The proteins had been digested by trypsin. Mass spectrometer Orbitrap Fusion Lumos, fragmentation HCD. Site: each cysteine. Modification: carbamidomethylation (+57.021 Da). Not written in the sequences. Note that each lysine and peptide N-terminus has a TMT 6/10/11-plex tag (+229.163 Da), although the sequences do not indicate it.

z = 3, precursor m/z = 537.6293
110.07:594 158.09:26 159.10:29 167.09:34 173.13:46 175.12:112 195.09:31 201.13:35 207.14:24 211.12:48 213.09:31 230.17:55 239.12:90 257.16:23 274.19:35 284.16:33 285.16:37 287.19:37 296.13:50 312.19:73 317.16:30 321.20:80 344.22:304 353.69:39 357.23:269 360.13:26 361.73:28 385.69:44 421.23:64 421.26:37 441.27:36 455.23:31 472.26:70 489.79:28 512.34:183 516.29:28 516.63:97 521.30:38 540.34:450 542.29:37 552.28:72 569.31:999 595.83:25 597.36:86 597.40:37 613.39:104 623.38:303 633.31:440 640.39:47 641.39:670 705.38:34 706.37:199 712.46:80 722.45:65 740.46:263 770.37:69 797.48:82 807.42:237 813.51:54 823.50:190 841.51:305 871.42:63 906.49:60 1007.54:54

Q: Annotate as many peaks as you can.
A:
H immonium: 110.07
y1-NH3+: 158.09
internal VT-CO: 173.13
y1+: 175.12
internal VT: 201.13
internal TH-CO: 211.12
internal PD: 213.09
intact tag: 230.17
internal TH: 239.12
y2-NH3+: 257.16
y2+: 274.19
y5-CH4SO++: 285.16
b1+: 287.19
y5++: 317.16
b2+: 344.22
y6-CH4SO++: 353.69
y3-CH4SO+: 357.23
internal PDM[+15.9949]: 360.13
y6++: 385.69
y3+: 421.23
b3+: 441.27
y4-CH4SO+: 472.26
b8++: 489.79
a4+: 512.34
parent-CH4SO+++: 516.29
b4+: 540.34
y5-CH4SO+: 569.31
b10++: 595.83
a5+: 613.39
b5-H2O+: 623.38
y5+: 633.31
b5+: 641.39
y6-CH4SO+: 706.37
a6+: 712.46
b6-H2O+: 722.45
b6+: 740.46
y6+: 770.37
y7-CH4SO+: 807.42
a7+: 813.51
b7-H2O+: 823.50
b7+: 841.51
y7+: 871.42
y8-CH4SO+: 906.49
y9-CH4SO+: 1007.54

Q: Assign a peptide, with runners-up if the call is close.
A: GGPVTVTHPDM[+15.9949]VR
ID confidence: 0.99